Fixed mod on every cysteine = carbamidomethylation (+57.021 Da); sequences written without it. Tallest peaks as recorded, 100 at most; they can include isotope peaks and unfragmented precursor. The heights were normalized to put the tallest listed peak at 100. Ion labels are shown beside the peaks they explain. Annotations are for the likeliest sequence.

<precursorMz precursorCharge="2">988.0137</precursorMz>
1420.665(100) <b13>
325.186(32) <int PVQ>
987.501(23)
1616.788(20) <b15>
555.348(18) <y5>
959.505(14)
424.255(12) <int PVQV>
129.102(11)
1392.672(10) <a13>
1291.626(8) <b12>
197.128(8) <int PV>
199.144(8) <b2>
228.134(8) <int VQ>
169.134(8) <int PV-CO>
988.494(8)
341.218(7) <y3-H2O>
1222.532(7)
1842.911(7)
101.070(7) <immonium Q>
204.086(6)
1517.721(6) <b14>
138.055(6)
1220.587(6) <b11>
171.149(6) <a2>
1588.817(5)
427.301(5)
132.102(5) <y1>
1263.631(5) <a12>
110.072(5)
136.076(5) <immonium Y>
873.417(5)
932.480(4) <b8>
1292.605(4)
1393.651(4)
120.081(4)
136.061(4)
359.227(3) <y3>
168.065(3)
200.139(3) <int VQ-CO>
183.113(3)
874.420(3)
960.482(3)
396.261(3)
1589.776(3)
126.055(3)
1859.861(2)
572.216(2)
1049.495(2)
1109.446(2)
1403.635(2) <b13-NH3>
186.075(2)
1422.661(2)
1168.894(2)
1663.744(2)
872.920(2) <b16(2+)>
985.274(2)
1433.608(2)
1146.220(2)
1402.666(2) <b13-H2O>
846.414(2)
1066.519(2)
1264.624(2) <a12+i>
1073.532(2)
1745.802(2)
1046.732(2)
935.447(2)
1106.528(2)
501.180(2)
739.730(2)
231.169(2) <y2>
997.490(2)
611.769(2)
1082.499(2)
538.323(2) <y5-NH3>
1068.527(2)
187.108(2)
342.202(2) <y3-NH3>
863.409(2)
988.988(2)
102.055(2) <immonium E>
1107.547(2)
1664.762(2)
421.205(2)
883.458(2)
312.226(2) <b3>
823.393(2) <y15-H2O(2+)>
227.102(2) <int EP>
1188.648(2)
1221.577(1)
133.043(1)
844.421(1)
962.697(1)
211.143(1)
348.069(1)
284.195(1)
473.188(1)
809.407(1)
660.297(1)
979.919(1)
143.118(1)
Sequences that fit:
  VVLGEYDRSSNAEPVQVL - 99%
Modified residues: none
Molecular formula: C86H139N23O30
Calculated mass: 1974.0058 Da
Mass error: +3.6 ppm
Intensity explained: 59%
Bonds covered: 10 of 17
Source protein: Chymopasin (Ctrl, Q9ER05)
Protein positions: 85-102
Observed mass: 1974.013 Da

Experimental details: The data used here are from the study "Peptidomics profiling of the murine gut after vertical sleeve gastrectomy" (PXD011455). Taxon: Mus musculus. Recorded for this sample: extract: 80% acetonitrile supernatant, HLB solid phase extraction, reduced and alkylated peptides. The peptides were analyzed without enzymatic digestion. The experiment used Q Exactive as its mass spectrometer.